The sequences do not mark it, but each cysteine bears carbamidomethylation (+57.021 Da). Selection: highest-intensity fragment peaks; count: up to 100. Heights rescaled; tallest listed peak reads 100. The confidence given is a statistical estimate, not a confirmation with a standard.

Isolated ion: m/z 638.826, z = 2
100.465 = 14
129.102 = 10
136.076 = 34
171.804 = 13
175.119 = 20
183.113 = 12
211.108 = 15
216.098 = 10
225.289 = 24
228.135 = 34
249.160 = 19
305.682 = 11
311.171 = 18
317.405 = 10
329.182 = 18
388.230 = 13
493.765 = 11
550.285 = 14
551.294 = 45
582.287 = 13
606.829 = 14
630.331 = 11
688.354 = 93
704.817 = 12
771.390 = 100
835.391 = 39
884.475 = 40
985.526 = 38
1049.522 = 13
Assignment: INTLM(ox)HYNVR [confident]
Molecular formula: C55H89N17O16S
Calculated monoisotopic mass: 1275.6394 Da
Matched intensity: 80%
Bond coverage: 8 of 9
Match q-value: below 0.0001
Order not shown by the fragments: N8-V9
Annotated peaks:
y1 175.12
y3 388.23
y4 551.29
y5 688.35
y6 835.39
y8 1049.52
y9^2+ 582.29
b2 228.14
b3 329.18
y6-CH4SO 771.39
y7-CH4SO 884.48
y8-CH4SO 985.53
y9-CH4SO^2+ 550.29
b2-NH3 211.11
b3-H2O 311.17
precursor-CH4SO^2+ 606.83
int NT 216.10
Y immonium 136.08

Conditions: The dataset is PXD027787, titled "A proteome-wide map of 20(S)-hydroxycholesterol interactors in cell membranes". The sample was taken from Mus musculus. The sample: strain: NIH3T3; material: cell lysate; extract: biotinylated 20(S)-hydroxycholesterol probe pulldown. Peptides were produced with trypsin as the protease. Acquired with HCD fragmentation.